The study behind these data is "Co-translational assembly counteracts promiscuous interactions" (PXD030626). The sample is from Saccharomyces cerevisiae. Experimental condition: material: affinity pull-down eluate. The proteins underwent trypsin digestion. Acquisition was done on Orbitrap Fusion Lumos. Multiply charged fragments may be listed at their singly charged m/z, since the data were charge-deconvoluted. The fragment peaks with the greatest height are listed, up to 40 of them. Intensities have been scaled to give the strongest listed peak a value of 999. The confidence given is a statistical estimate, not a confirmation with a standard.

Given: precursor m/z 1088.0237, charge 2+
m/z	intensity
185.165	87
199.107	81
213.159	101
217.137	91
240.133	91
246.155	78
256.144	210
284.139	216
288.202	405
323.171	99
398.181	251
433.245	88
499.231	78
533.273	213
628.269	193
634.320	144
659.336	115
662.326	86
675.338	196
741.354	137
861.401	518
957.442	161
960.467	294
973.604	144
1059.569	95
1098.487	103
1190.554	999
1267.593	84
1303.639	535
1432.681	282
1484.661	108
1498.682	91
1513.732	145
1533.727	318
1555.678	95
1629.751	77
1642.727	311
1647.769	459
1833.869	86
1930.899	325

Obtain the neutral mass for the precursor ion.
By the relation M = (m/z − 1.00728) × 2, M is 2174.033 Da.

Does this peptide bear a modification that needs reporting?
None.

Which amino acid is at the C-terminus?
R = arginine.

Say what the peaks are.
- 288.202: y2 +IR
- 675.338: y6
- 861.401: y8 +GE
- 960.467: y9 +V
- 1190.554: y11 +TE
- 1303.639: y12 +I
- 1432.681: y13 +E
- 1533.727: y14 +T
- 1647.769: y15 +N
- 1930.899: y17 +PW
- 1629.751: y15-H2O
- 957.442: y17-NH3^2+
- 217.137: a2
- 256.144: internal PW-CO
- 284.139: internal PW
- 398.181: internal PWN
- 628.269: internal PWNTE
- 741.354: internal PWNTEI

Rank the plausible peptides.
1. MLPWNTEITEVGETGNDIR (confident)

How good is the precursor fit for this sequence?
The computed m/z is 1088.0230; the error is therefore +0.7 ppm.

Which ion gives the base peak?
m/z 1190.554: y11, the last 11 residues (TEVGETGNDIR), charge 1+.

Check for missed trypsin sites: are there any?
No, none.

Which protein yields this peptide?
AP-3 complex subunit beta (APL6, P46682), residues 661 to 679.